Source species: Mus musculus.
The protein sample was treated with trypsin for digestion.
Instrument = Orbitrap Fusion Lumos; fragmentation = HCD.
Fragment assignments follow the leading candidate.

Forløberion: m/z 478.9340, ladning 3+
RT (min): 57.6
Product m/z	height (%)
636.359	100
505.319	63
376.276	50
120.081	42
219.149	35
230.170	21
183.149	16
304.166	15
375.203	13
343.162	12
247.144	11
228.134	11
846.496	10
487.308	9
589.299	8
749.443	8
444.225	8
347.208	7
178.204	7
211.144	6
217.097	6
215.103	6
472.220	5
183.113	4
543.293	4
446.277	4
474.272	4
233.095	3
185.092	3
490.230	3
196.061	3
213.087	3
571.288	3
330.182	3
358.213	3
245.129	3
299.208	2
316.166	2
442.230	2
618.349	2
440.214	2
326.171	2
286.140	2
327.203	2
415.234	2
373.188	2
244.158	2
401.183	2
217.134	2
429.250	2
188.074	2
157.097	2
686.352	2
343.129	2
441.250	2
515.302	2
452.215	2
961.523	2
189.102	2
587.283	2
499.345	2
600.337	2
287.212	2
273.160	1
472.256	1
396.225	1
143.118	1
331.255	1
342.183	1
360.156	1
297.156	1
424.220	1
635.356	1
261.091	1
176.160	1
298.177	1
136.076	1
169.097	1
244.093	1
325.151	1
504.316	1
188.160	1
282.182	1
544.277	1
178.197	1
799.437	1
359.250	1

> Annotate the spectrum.
376.276	y1
505.319	y2
636.359	y3
749.443	y4
846.496	y5
961.523	y6
247.144	b2
304.166	b3
375.203	b4
474.272	b5
589.299	b6
686.352	b7
799.437	b8
359.250	y1-NH3
487.308	y2-H2O
244.158	y2-H2O 2+
618.349	y3-H2O
415.234	y5-NH3 2+
472.256	y6-H2O 2+
635.356	y10-H2O 2+
571.288	b6-H2O
219.149	a2
347.208	a4
446.277	a5
157.097	int. VG
183.149	int. PI-CO
185.092	int. DP-CO
211.144	int. PI
213.087	int. DP
215.103	int. VD
228.134	int. VGA
233.095	int. ME-CO
261.091	int. ME
286.140	int. AVD
326.171	int. DPI
327.203	int. VGAV
342.183	int. PIM
343.162	int. GAVD
120.081	imm F
230.170	tag ion

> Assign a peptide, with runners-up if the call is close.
{"FVGAVDPIMEK(+229.16)": "99%"}